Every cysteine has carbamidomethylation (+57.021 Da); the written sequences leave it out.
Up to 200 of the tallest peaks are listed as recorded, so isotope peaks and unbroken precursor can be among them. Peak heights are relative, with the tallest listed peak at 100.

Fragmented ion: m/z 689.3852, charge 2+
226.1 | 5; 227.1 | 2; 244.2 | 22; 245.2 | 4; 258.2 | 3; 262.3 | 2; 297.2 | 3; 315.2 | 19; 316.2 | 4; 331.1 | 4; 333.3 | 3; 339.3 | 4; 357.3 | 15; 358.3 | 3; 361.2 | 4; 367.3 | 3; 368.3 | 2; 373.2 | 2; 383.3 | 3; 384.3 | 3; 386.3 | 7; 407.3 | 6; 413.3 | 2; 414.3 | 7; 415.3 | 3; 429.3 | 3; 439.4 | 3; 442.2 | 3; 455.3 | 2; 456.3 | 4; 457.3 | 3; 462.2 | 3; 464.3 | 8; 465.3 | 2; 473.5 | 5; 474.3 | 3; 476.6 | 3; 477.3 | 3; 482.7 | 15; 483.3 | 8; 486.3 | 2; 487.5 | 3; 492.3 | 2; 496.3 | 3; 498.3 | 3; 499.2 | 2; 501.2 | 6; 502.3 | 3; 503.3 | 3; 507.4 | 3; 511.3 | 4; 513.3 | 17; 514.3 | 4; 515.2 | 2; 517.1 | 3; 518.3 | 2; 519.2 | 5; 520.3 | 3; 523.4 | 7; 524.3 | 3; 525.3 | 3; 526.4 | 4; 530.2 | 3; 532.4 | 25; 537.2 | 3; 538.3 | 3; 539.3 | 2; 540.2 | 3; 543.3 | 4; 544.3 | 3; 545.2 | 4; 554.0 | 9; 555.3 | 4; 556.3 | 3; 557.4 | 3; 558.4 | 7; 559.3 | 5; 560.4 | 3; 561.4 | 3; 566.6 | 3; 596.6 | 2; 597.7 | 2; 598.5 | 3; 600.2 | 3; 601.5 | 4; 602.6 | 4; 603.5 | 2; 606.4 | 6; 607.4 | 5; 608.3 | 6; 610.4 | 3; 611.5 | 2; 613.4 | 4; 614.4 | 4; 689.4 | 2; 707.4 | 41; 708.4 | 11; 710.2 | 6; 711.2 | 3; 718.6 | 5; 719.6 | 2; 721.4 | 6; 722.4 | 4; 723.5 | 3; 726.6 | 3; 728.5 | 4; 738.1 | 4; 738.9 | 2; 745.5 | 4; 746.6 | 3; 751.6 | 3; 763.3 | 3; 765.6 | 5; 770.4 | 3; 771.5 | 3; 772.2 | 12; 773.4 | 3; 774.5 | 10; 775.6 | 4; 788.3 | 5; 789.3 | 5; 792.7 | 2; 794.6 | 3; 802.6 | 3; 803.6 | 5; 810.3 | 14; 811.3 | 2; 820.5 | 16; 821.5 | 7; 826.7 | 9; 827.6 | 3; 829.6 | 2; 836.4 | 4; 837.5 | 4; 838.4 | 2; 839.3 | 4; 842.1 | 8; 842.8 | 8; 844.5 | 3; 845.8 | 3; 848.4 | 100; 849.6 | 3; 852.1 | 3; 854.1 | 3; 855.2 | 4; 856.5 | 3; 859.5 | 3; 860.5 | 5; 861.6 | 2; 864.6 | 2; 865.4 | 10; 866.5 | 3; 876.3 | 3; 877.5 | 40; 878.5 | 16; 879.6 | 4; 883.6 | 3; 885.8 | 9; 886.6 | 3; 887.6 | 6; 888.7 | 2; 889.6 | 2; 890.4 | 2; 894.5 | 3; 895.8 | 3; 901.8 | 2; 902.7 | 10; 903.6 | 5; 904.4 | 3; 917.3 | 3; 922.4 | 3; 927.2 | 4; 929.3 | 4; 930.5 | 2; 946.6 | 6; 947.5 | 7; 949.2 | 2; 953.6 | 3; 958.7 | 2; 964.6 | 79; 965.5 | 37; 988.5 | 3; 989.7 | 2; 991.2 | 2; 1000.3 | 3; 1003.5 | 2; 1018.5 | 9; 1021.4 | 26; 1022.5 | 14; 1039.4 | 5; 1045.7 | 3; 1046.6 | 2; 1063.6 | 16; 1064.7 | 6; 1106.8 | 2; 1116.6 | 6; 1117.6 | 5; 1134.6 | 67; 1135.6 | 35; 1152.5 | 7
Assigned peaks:
m/z 244.2: y(2)
m/z 315.2: b(3)
m/z 357.3: y(3)
m/z 358.3: y(3) isotope
m/z 414.3: b(4)
m/z 456.3: y(4)
m/z 482.7: y(10)^2+
m/z 501.2: b(5)
m/z 513.3: y(5)
m/z 514.3: y(5) isotope
m/z 532.4: y(11)^2+
m/z 540.2: b(6)-H2O
m/z 707.4: y(7)
m/z 708.4: y(7) isotope
m/z 728.5: b(8)
m/z 820.5: y(8)
m/z 821.5: y(8) isotope
m/z 865.4: b(9)
m/z 866.5: b(9) isotope
m/z 877.5: y(9)
m/z 878.5: y(9) isotope
m/z 922.4: b(10)
m/z 964.6: y(10)
m/z 965.5: y(10) isotope
m/z 1003.5: b(11)-H2O
m/z 1021.4: b(11)
m/z 1022.5: b(11) isotope
m/z 1063.6: y(11)
m/z 1064.7: y(11) isotope
m/z 1116.6: b(12)-H2O
m/z 1117.6: b(12)-H2O isotope
m/z 1134.6: b(12)
m/z 1135.6: b(12) isotope
Candidate: AGWVSGLGHGVLPK (0.99)
Theoretical neutral mass: 1376.7565 Da; Precursor error: -0.5 ppm; Protein: Uroporphyrinogen decarboxylase (B9G79_02225, A0A1Z3N4R5); Position in protein: 308-321; Neutral mass: 1376.756 Da; Residues whose order the peaks leave open: A1-W3, P13-K14

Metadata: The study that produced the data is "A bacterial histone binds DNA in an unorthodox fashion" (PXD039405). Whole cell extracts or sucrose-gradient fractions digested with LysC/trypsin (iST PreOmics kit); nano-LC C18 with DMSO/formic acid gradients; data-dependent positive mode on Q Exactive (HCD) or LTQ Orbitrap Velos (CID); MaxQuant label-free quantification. Conditions of this sample: organism: Bdellovibrio bacteriovorus; material: cells; extract: sucrose gradient top fraction (soluble cytosolic proteins); method: LTQ Orbitrap Velos, CID, 120 min stepped gradient. Digestion enzyme: trypsin. Dissociation method: CID. Fragment m/z values are accurate only to about 0.5.